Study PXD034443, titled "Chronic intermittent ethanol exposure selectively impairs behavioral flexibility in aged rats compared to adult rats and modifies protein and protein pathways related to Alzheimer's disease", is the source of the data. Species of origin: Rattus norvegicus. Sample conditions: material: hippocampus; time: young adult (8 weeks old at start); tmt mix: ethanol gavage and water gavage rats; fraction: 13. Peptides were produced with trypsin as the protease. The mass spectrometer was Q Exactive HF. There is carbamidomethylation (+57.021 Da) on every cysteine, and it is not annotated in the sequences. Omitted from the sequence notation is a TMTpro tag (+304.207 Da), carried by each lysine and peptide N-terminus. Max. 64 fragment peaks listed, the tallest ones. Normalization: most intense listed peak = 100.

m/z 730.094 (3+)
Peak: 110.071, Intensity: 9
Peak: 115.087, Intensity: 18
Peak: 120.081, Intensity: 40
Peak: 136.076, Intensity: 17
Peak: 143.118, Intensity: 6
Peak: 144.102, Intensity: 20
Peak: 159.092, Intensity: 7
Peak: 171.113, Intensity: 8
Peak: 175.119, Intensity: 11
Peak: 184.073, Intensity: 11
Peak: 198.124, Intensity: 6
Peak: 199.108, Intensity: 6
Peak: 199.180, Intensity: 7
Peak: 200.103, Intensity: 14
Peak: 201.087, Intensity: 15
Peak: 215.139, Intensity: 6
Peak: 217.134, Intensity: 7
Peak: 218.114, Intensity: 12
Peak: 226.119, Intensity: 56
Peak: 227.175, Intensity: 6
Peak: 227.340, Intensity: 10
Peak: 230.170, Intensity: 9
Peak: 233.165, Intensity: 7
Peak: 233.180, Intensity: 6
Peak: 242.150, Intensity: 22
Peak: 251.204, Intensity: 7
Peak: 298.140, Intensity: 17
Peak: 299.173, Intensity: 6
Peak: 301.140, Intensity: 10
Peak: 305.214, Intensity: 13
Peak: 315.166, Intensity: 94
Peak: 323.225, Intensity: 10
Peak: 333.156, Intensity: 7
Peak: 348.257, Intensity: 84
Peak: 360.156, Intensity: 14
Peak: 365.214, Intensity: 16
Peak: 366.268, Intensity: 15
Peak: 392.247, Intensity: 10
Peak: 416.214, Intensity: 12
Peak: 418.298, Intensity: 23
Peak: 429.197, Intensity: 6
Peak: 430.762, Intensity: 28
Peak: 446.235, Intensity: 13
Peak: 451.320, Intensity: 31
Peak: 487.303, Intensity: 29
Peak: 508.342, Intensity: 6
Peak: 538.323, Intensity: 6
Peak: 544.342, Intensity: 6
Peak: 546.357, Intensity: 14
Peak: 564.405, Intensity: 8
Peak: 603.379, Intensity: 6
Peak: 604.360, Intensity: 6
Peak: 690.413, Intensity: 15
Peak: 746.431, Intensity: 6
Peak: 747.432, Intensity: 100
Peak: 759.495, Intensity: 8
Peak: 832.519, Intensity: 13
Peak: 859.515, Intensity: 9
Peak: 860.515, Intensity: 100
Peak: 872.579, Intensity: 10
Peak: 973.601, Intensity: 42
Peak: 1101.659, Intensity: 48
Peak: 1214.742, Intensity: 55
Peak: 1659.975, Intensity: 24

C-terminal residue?
That is alanine (A).

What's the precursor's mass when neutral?
Applying (m/z − 1.00728) × 3 yields 2187.260 Da.

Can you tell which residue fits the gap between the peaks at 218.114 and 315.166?
The peaks are 97.052 apart, matching proline (P) with residue mass 97.053.

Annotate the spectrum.
218.114  y2 +QA
315.166  y3 +P
416.214  y4 +T
418.298  b1 +I
546.357  b2 +Q
603.379  b3 +G
690.413  b4 +S
747.432  b5 +G
860.515  b6 +I
973.601  b7 +L
1101.659  b8 +Q
1214.742  b9 +L
1659.975  b13
200.103  y2-H2O
201.087  y2-NH3
298.140  y3-NH3
832.519  a6
143.118  int GI-CO
171.113  int GI
198.124  int PQ-CO
199.108  int TP
199.180  int IL-CO
215.139  int LT
226.119  int PQ
227.175  int IL
242.150  int LQ
299.173  int ANL
333.156  int FAN
120.081  imm(F)
305.214  cleaved tag

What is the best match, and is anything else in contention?
IQGSGILQLFANLLTPQA
Assignment confidence: 0.99

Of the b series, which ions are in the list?
b1, b2, b3, b4, b5, b6, b7, b8, b9 and b13.